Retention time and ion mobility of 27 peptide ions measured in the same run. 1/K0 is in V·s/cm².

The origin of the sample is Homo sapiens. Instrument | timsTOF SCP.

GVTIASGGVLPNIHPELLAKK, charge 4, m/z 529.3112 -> 1/K0 0.816, RT 42.2 min
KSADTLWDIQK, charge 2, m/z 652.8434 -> 1/K0 0.943, RT 29.6 min
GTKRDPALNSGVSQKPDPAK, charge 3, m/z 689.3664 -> 1/K0 0.864, RT 12.5 min
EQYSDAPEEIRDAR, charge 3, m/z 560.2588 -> 1/K0 0.852, RT 20.5 min
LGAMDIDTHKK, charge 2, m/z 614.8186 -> 1/K0 0.956, RT 16.6 min
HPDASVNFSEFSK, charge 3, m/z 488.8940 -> 1/K0 0.820, RT 29.2 min
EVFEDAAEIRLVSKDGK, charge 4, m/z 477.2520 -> 1/K0 0.780, RT 33.9 min
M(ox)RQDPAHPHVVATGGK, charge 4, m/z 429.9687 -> 1/K0 0.789, RT 11.4 min
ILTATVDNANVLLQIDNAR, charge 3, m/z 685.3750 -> 1/K0 0.961, RT 48.1 min
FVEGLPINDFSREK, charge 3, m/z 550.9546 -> 1/K0 0.824, RT 38.9 min
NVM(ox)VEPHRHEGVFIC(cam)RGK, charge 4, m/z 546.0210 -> 1/K0 0.810, RT 16.5 min
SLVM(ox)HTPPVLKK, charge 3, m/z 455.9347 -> 1/K0 0.733, RT 19.7 min
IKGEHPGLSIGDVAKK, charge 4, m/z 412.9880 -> 1/K0 0.739, RT 19.9 min
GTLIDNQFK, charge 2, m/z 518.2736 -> 1/K0 0.842, RT 27.4 min
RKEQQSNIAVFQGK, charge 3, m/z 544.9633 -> 1/K0 0.781, RT 18.0 min
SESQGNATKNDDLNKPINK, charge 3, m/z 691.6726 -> 1/K0 0.915, RT 12.3 min
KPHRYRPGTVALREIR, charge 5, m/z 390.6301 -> 1/K0 0.734, RT 15.8 min
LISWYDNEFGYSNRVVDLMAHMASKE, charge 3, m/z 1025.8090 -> 1/K0 1.147, RT 56.7 min
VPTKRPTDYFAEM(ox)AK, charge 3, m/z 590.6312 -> 1/K0 0.818, RT 22.0 min
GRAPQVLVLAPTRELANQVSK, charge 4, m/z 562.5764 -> 1/K0 0.836, RT 37.9 min
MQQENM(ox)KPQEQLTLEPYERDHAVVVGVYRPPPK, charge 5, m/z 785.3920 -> 1/K0 0.976, RT 33.6 min
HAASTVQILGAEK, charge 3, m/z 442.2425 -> 1/K0 0.754, RT 22.7 min
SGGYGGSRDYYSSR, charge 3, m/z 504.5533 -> 1/K0 0.774, RT 13.6 min
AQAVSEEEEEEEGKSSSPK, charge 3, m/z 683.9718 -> 1/K0 0.909, RT 12.7 min
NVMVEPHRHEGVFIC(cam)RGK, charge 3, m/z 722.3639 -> 1/K0 0.904, RT 19.0 min
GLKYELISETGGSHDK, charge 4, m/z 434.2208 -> 1/K0 0.762, RT 25.0 min
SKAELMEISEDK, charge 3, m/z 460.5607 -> 1/K0 0.723, RT 23.2 min